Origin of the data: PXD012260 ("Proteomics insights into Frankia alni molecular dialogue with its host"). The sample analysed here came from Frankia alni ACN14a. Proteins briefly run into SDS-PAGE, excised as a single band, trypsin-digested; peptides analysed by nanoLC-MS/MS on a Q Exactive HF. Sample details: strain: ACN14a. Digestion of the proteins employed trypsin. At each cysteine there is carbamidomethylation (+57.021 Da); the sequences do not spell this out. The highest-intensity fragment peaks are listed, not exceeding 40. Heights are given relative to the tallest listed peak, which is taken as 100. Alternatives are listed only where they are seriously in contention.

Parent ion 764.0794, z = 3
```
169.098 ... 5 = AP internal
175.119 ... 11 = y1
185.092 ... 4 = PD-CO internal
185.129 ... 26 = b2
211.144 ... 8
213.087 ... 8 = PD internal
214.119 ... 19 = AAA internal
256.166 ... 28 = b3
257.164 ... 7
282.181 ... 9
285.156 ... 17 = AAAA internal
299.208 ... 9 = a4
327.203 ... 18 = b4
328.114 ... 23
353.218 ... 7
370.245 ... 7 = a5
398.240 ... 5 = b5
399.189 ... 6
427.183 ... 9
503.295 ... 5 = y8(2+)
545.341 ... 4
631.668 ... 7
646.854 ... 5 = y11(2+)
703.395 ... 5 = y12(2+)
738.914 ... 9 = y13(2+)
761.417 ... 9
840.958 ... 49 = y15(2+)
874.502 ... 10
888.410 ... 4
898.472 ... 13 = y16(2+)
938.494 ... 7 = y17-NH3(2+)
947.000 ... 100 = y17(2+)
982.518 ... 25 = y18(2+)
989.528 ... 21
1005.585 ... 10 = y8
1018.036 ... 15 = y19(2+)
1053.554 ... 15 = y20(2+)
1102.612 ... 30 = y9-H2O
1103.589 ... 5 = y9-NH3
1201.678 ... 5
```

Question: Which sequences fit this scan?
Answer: LAAAAPDGFALATDVAEYLVRR (very strong, 99%)

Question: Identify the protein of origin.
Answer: Argininosuccinate lyase (argH, Q0RFB3), residues 395 to 416.

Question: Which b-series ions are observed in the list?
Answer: b2, b3, b4 and b5.